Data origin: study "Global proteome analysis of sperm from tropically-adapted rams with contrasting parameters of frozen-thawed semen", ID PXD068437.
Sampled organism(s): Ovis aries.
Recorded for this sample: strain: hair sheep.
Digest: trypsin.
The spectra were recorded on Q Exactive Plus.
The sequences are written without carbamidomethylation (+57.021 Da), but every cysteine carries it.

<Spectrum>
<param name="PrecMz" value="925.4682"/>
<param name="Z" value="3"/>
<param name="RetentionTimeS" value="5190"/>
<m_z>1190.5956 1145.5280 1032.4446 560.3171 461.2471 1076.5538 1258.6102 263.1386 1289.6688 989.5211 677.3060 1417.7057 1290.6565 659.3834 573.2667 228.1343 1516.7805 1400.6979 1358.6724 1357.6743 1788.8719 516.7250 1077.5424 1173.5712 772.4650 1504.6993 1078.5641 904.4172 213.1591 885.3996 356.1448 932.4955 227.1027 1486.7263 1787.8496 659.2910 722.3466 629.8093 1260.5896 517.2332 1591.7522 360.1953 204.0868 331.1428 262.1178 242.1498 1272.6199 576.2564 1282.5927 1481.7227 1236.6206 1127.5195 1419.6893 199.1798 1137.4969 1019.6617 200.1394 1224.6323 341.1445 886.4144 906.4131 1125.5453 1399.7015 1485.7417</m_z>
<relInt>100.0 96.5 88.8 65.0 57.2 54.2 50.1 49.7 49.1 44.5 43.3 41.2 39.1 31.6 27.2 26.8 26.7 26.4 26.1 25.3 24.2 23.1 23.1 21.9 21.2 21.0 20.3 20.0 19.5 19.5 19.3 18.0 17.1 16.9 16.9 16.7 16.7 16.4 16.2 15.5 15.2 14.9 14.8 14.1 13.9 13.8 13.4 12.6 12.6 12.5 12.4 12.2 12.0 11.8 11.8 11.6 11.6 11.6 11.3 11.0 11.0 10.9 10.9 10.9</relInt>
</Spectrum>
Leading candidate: YAHGFTPEELLVQVNSGCLVVTGQR (99%)
Molecular formula: C122H192N34O38S | Calculated mass: 2773.3857 Da | Mass error: -1.1 ppm | Cleavages seen: 17 of 24 | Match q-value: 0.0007 | Protein match: Heat shock protein beta-9 (JEQ12_002744, A0A6P7EJ40) | Position in protein: 59-83 | Neutral mass: 2773.383 Da | Cleavage: one end was not made by the enzyme | Order taken from the database: Y1-F5, P7-E9, Q24-R25
Assigned peaks: 1190.5956 = y11, 1145.5280 = b10, 1032.4446 = b9, 560.3171 = y5, 461.2471 = y4, 1076.5538 = y10, 1258.6102 = b11, 1289.6688 = y12, 989.5211 = y9, 677.3060 = b6, 659.3834 = y6, 573.2667 = b10^2+, 228.1343 = int VQ, 1516.7805 = y14, 1400.6979 = y13-NH3, 1358.6724 = b12 isotope, 1357.6743 = b12, 516.7250 = b9^2+, 1173.5712 = y11-NH3, 772.4650 = y7, 213.1591 = int LV, 356.1448 = int PEE, 932.4955 = y8, 227.1027 = int PE, 659.2910 = b6-H2O, 629.8093 = b11^2+, 360.1953 = y3, 331.1428 = int GCL, 576.2564 = b5, 1236.6206 = b23^2+, 1127.5195 = b10-H2O, 200.1394 = int VQ-CO, 1399.7015 = y13-H2O, 1485.7417 = b13